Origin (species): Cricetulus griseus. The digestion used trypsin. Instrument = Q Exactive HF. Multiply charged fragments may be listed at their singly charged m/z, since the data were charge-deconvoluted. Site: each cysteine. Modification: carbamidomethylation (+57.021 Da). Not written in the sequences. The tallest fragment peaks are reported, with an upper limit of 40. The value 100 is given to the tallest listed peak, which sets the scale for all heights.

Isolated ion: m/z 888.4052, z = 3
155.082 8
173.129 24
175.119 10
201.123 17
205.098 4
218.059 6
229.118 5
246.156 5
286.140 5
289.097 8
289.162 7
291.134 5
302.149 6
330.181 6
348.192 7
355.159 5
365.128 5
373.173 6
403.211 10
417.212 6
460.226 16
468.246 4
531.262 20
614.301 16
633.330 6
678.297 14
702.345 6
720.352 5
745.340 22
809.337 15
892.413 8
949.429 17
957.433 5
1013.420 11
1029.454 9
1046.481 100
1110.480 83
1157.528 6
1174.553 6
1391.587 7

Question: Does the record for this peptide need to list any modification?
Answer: Yes, the peptide carries oxidation on M19.

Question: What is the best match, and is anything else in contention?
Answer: SLFSLGDIVEFGCQPGFMM[Oxidation]AGNNR (prob. 98%)

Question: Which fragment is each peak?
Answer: 1046.481 y_10-CH4SO, 1110.480 y_10, 173.129 a_2, 745.340 y_7-CH4SO, 531.262 y_5, 201.123 b_2, 949.429 y_9-CH4SO, 614.301 y_6-CH4SO, 460.226 y_4, 809.337 y_7, 678.297 y_6, 1013.420 y_9, 175.119 y_1, 892.413 y_8-CH4SO, 155.082 int. PG, 289.097 int. CQ, 1391.587 y_13-CH4SO, 289.162 y_2, 348.192 b_3, 302.149 int. PGF, 218.059 int. GC, 330.181 b_3-H2O, 417.212 b_4-H2O, 373.173 int. SLGD, 702.345 b_7-H2O, 365.128 int. FGC, 286.140 int. LGD, 229.118 int. DI, 720.352 b_7, 205.098 int. FG

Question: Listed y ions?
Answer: y1, y2, y4, y5, y6, y7, y9 and y10.

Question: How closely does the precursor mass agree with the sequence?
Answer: Referenced to the computed m/z of 888.4065, the error is -1.5 ppm.

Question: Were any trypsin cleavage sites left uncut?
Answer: None.

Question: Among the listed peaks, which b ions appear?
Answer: b2, b3 and b7.